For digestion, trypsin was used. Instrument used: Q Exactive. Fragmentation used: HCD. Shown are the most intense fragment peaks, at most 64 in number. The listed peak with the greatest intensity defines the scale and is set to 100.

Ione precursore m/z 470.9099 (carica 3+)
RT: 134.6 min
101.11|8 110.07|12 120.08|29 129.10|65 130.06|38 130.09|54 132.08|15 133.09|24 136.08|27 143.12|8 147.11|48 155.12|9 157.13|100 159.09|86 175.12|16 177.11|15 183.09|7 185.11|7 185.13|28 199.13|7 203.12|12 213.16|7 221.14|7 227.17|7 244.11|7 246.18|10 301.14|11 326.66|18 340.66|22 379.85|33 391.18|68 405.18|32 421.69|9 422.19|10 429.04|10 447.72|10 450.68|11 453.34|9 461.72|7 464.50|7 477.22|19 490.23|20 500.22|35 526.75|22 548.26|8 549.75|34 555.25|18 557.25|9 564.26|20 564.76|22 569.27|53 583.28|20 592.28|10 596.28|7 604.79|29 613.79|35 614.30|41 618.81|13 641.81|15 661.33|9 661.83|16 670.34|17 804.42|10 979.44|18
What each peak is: 101.11 [imm K]; 129.10 [y1-18]; 130.09 [y1-17]; 147.11 [y1]; 157.13 [a2]; 159.09 [imm W]; 185.13 [b2]; 246.18 [y2]; 490.23 [y8-17^2+]; 555.25 [y9-18^2+]; 564.26 [y9^2+]; 564.76 [y9^2+ 13C]; 604.79 [y10-18^2+]; 613.79 [y10^2+]; 614.30 [y10^2+ 13C]; 661.33 [y11-18^2+]; 661.83 [y11-17^2+]; 670.34 [y11^2+]
Best candidate: ALVMLNELGWVK with a calcium ion in place of two protons (+37.947 Da); the site is not settled
Reliability: highly likely
Precursor neutral mass: 1409.708 Da